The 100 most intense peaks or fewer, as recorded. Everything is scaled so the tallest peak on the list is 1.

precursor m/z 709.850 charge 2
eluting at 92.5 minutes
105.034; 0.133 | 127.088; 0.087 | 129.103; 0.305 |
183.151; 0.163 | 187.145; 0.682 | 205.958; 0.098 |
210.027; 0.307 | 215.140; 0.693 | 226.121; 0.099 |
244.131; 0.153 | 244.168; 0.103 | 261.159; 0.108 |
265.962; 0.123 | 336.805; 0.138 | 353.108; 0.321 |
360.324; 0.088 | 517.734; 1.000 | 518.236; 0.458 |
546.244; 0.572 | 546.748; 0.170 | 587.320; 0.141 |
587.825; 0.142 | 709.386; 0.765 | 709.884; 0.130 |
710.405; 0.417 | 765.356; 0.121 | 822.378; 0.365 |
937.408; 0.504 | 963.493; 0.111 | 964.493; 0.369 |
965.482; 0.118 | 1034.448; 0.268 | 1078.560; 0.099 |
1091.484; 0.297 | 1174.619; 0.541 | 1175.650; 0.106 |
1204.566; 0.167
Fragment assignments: {"765.356": "y7", "822.378": "y8", "937.408": "y9", "517.734": "y10(2+)", "1091.484": "y11", "546.244": "y11(2+)", "1204.566": "y12", "215.140": "b2", "187.145": "a2", "518.236": "y10(2+)+i", "546.748": "y11(2+)+i"}
Interpretation: TILGPN[+0.9840]GGFAGEER, probable
Modifications: deamidation on N6; Formula: C61H95N17O22; Calculated monoisotopic mass: 1417.6838 Da; Share of listed intensity explained: 48%; Bond coverage: 6 of 13; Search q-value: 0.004; Precursor neutral mass: 1417.685 Da; Order taken from the database: T1-I2, G8-R14

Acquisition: Species listed for the study: Leishmania tarentolae and Trypanosoma cruzi strain CL Brener. For digestion, trypsin was used. Spectrometer: Q Exactive.